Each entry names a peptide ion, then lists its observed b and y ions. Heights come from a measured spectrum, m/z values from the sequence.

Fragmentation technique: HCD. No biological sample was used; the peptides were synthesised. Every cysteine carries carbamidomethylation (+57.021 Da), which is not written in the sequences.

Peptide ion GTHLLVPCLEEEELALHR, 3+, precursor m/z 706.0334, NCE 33
175.119 29 y1
248.653 2 y4^2+
296.135 41 b3
305.195 4 y5^2+
312.178 23 y2
359.716 9 b7^2+
369.716 2 y6^2+
409.219 38 b4
425.262 27 y3
434.238 3 y7^2+
439.731 11 b8^2+
496.299 52 y4
498.759 4 y8^2+
522.303 51 b5
560.795 4 b10^2+
563.280 4 y9^2+
609.383 41 y5
619.822 3 y10^2+
621.372 100 b6
625.316 3 b11^2+
689.837 2 b12^2+
699.838 5 y11^2+
718.425 4 b7
738.426 38 y6
748.364 54 y12^2+
754.359 4 b13^2+
797.898 8 y13^2+
854.440 2 y14^2+
867.468 44 y7
878.455 18 b8
979.512 6 y16^2+
991.539 5 b9
996.511 47 y8
1120.582 4 b10
1125.553 36 y9
1238.638 15 y10
1398.668 4 y11
1495.721 7 y12

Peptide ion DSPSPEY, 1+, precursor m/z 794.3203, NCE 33
182.081 2 y1
300.119 4 b3
311.124 10 y2
387.151 3 b4
408.177 100 y3
495.209 11 y4
592.261 15 y5

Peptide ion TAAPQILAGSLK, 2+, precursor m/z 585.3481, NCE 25
173.092 20 b2
244.129 13 b3
404.250 2 y4
415.261 1 y8^2+
463.787 100 y9^2+
475.287 4 y5
499.306 33 y10^2+
588.372 6 y6
701.456 6 y7
829.514 4 y8
926.567 33 y9
997.604 9 y10

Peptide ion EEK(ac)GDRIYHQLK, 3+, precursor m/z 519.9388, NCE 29
147.113 7 y1
259.092 2 b2
260.197 4 y2
263.161 3 y4^2+
344.692 2 y5^2+
388.255 4 y3
429.198 2 b3
435.719 7 b7^2+
479.285 11 y7^2+
525.314 10 y4
536.799 7 y8^2+
565.309 100 y9^2+
585.781 2 b9^2+
649.810 3 b10^2+
650.362 41 y10^2+
688.378 8 y5
706.352 5 b11^2+
714.883 7 y11^2+
801.462 1 y6
870.432 2 b7